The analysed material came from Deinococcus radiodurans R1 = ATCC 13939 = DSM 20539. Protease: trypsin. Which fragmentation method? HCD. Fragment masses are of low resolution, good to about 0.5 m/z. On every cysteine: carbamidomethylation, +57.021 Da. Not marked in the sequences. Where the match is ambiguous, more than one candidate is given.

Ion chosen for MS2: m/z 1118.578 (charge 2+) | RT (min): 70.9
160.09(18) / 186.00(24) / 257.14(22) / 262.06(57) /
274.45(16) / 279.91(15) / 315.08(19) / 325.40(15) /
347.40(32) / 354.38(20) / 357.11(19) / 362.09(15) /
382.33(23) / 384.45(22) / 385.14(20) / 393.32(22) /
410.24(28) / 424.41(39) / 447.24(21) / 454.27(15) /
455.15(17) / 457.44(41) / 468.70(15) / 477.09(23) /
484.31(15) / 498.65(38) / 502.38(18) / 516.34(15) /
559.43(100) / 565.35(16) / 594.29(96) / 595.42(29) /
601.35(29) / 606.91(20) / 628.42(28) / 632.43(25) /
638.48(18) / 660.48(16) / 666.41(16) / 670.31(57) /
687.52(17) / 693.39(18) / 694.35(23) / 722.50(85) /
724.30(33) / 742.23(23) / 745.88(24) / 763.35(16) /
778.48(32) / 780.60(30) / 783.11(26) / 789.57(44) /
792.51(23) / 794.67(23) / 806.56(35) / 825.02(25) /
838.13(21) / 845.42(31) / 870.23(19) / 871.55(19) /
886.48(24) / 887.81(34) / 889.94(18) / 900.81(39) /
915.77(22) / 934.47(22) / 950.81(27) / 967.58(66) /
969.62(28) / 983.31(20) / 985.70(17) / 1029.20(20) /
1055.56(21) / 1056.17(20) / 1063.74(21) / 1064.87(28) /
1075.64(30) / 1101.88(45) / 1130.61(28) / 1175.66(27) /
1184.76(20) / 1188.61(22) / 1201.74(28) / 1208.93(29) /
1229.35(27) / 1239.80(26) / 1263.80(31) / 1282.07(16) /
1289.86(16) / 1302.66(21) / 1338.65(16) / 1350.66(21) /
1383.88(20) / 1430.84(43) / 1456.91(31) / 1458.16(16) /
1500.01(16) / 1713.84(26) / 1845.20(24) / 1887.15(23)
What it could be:
  LVHDELVQTLGGESAQPSLDK | 0.99
PTMs: none | Calculated mass: 2235.1383 Da | Share of listed intensity explained: 25% | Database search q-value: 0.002 | Precursor neutral mass: 2235.141 Da
Peak labels: 262.06 y2, 447.24 b4-H2O, 516.34 y10 2+, 559.43 y5, 594.29 b5, 595.42 b5 13C, 601.35 y12 2+, 687.52 y6, 778.48 a7, 806.56 b7, 845.42 y8, 886.48 y17 2+, 934.47 b8, 1130.61 b10-H2O, 1188.61 b11-NH3, 1201.74 y12, 1302.66 y13, 1430.84 y14, 1887.15 y18